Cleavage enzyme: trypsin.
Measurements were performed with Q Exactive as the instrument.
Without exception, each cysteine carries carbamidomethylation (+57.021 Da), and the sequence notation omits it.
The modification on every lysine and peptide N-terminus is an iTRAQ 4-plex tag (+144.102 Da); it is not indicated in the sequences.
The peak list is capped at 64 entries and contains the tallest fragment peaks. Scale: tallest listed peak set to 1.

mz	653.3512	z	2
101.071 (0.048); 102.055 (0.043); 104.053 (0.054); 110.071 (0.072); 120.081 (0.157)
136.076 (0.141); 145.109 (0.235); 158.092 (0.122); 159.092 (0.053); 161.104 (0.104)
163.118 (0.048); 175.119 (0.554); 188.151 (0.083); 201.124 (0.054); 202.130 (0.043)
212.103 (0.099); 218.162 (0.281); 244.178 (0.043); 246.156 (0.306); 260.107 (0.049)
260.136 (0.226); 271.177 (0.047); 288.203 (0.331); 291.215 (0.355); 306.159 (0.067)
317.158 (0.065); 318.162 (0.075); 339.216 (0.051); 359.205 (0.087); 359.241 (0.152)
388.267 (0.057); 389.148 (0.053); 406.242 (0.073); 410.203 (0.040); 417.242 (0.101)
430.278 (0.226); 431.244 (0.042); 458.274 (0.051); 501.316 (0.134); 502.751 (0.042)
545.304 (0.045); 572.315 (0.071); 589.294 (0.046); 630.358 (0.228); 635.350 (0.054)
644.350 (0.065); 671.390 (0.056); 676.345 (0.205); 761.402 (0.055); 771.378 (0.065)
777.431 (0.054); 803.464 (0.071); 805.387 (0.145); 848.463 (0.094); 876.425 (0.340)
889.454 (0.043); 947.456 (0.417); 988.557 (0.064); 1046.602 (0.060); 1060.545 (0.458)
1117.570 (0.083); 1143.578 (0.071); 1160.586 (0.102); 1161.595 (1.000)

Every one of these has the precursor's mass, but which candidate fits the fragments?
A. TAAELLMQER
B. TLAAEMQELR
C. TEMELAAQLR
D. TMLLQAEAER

Choice B (TLAAEMQELR). The counts of b and y ions that match are 5 for A, 16 for B, 4 for C and 3 for D.

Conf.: 99%
Peak annotations:
175.119 → y1
288.203 → y2
417.242 → y3
545.304 → y4
676.345 → y5
805.387 → y6
876.425 → y7
947.456 → y8
1060.545 → y9
246.156 → b1
359.241 → b2
430.278 → b3
501.316 → b4
630.358 → b5
761.402 → b6
889.454 → b7
158.092 → y1-NH3
271.177 → y2-NH3
218.162 → a1
644.350 → prec-H2O 2+
260.107 → MQ internal
389.148 → EMQ internal
101.071 → Q immonium
102.055 → E immonium
104.053 → M immonium
145.109 → whole tag